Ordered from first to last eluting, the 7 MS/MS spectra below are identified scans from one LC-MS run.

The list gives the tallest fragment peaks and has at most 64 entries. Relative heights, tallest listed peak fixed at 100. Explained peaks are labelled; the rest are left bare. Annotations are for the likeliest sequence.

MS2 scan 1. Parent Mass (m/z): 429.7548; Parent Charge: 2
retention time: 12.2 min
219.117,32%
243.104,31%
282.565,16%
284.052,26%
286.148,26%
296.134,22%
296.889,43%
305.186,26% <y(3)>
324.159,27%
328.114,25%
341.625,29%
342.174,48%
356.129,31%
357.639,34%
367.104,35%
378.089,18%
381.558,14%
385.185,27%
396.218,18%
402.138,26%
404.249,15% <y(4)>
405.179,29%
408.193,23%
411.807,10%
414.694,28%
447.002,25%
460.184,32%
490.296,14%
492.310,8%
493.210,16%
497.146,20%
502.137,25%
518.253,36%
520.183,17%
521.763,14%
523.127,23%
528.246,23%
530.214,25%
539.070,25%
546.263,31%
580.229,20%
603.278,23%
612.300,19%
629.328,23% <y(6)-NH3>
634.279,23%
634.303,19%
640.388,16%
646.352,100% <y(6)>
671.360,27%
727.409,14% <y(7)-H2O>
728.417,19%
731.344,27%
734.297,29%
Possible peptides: {"IVNQVTGK": "fairly high"}
Matched intensity: 13%
Protein: Aminopeptidase N (CCNA_02281, A0A0H3C9F4)
Organism: Caulobacter vibrioides
Order not fixed by the main ion series: I1-V2, N3-Q4, T6-K8

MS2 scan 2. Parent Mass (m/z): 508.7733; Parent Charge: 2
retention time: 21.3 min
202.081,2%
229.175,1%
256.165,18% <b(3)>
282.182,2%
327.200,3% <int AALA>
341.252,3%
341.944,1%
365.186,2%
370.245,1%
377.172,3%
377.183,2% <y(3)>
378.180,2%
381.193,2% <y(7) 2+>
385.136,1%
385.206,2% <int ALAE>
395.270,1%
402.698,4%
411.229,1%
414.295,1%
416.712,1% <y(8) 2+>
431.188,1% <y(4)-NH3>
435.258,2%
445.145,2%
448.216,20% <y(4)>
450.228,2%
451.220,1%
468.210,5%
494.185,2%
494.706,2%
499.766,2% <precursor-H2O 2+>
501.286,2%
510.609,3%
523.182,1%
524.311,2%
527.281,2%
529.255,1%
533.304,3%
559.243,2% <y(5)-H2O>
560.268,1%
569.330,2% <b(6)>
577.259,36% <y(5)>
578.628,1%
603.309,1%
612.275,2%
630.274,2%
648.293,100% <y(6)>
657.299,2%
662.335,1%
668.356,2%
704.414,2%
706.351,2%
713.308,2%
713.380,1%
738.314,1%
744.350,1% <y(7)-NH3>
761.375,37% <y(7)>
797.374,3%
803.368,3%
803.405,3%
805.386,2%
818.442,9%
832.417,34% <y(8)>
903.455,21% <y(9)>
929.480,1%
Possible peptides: {"LAALAEASDR": "high"}
Matched intensity: 74%
Protein: Chitooligosaccharide deacetylase (CCNA_01180, A0A0H3C7H9)
Organism: Caulobacter vibrioides
Order not fixed by the main ion series: S8-R10

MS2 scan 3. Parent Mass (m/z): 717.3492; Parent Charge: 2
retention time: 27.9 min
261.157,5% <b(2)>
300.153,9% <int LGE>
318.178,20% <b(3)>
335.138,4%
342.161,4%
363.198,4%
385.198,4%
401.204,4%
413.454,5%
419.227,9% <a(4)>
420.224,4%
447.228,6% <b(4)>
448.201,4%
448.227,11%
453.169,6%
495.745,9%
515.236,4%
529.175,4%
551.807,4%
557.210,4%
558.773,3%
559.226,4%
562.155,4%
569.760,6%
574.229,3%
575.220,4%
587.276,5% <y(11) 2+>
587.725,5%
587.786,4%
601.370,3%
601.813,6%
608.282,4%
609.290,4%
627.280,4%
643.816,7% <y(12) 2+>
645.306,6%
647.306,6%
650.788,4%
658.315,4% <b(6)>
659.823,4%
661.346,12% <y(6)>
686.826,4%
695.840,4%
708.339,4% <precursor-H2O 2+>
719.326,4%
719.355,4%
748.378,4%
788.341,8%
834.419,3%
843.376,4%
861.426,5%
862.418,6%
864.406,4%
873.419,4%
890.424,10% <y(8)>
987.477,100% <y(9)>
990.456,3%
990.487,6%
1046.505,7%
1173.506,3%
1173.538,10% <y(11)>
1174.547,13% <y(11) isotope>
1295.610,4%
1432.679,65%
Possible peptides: {"FLGEPNDGDITQK": "high"}
Matched intensity: 43%
Protein: TonB-dependent receptor (CCNA_01585, A0A0H3C7T0)
Organism: Caulobacter vibrioides
Order not fixed by the main ion series: G8-K13

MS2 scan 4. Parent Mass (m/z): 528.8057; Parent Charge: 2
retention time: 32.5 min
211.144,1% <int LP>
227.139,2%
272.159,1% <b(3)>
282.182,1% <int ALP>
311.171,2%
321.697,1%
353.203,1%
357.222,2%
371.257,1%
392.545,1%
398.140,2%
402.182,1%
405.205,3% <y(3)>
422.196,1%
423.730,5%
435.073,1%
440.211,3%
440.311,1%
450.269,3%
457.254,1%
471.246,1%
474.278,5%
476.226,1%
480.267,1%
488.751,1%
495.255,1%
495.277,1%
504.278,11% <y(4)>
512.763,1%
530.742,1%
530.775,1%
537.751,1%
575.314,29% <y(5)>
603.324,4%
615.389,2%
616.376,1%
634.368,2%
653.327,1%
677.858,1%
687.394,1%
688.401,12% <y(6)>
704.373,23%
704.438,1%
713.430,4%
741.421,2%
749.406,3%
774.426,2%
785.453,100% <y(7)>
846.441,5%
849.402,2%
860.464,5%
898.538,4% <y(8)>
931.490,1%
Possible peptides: {"SALPLAVTER": "high"}
Matched intensity: 61%
Protein: DUF2336 domain-containing protein (CCNA_02408, A0A0H3CC06)
Organism: Caulobacter vibrioides
Order not fixed by the main ion series: S1-A2, T8-R10

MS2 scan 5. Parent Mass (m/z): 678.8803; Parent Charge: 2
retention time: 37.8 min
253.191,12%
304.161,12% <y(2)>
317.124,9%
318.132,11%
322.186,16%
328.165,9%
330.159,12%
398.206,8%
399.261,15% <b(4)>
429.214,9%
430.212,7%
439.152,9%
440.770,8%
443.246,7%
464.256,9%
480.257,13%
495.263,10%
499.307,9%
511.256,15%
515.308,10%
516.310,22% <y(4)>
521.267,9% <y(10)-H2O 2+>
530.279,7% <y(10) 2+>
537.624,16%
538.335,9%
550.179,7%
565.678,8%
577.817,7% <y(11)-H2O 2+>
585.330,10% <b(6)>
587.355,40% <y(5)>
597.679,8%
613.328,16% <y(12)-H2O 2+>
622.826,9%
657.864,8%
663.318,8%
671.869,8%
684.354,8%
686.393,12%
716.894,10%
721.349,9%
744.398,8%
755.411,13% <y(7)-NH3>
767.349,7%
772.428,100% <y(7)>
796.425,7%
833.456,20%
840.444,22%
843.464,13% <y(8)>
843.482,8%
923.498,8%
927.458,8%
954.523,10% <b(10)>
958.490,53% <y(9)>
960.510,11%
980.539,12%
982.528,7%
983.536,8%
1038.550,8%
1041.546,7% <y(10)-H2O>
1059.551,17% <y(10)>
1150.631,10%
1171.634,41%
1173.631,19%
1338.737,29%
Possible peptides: {"LALTDAGQALVER": "high"}
Matched intensity: 40%
Protein: LysR-family transcriptional regulator (CCNA_01541, A0A0H3C8B0)
Organism: Caulobacter vibrioides
Order not fixed by the main ion series: L1-L3, G7-Q8, E12-R13
Further peaks fit a co-eluting peptide: HALGFFAGGNVIR, 2+, precursor 679.87. Ions: b(3) 322.186, y(7) 686.393, y(8) 833.456, y(11) 1150.631

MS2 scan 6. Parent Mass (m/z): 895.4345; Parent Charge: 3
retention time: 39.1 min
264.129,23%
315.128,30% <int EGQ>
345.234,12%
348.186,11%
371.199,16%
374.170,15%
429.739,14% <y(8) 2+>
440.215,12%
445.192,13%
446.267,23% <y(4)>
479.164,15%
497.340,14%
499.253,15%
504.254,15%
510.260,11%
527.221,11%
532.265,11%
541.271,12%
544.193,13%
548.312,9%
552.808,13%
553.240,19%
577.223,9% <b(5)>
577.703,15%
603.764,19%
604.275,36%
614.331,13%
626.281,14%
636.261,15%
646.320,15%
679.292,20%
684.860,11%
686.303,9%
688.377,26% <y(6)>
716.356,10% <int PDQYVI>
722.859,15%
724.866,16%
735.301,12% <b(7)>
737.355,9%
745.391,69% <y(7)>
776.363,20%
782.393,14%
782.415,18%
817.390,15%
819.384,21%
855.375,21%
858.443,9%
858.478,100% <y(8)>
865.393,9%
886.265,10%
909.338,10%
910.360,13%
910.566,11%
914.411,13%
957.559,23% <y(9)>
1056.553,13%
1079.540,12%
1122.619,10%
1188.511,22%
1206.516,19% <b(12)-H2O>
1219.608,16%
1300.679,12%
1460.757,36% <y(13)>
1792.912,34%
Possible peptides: {"FEGQDTGSSLTTPDQYVIGNQTIGR": "fairly high"}
Matched intensity: 33%
Protein: Heme:hemopexin-binding protein (CCNA_00639, A0A0H3C583)
Organism: Caulobacter vibrioides
Order not fixed by the main ion series: F1-D5, T6-G7, S8-T12, P13-Y16, N20-Q21, T22-R25

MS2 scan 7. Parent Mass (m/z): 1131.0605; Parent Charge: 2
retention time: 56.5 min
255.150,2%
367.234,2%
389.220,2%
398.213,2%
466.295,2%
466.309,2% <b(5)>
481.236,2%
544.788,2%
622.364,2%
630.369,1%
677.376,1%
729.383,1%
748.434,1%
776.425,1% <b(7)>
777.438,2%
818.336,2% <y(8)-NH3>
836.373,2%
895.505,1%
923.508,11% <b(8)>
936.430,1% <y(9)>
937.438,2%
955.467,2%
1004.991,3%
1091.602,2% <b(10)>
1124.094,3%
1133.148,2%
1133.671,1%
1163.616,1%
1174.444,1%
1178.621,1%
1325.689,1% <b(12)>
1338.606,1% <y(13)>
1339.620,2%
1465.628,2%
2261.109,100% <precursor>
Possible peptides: {"GPVVLYFFPAAYTAGC(cam)TAEAR": "fairly high"}
Matched intensity: 73%
Protein: thioredoxin-dependent peroxiredoxin (CCNA_01745, A0A0H3C7B2)
Organism: Caulobacter vibrioides
Order not fixed by the main ion series: G1-L5, Y6-F7, P9-A10, A11-Y12, T13-R21

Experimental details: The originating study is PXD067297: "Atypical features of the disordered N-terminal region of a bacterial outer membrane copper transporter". The sample was prepared from Caulobacter vibrioides NA1000. Sample details: strain: NA1000; medium: PYE. The digestion used trypsin. Instrument of acquisition: timsTOF Pro.